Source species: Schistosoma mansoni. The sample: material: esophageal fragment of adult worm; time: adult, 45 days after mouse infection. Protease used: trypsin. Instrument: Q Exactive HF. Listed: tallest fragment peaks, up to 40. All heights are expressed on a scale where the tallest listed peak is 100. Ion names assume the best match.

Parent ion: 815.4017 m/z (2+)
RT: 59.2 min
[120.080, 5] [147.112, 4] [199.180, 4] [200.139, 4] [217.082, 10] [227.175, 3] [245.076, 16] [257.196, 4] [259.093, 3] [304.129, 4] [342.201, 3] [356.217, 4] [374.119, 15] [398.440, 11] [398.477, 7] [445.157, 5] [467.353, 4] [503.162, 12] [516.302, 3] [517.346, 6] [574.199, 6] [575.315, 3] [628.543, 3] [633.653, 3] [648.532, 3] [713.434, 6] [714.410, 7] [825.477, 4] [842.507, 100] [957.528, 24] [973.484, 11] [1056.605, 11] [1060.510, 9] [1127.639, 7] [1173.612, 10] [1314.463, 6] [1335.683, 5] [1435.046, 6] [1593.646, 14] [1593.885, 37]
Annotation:
m/z 147.112: y1
m/z 517.346: y4
m/z 842.507: y7
m/z 957.528: y8
m/z 1056.605: y9
m/z 1127.639: y10
m/z 245.076: b2
m/z 374.119: b3
m/z 503.162: b4
m/z 574.199: b5
m/z 825.477: y7-NH3
m/z 217.082: a2
m/z 259.093: int. EE
m/z 445.157: int. DEEA
Ranking:
1. [Acetyl]-SDEEAVDPLDTLRK (99%)
Modifications: acetylation on the N-terminus
Theoretical neutral mass: 1628.7893 Da
Error: -0.3 ppm
Explained intensity: 55%
Source protein: UCR_hinge domain-containing protein (G4VT15)
Position in protein: 2-15
Taxon: Schistosoma mansoni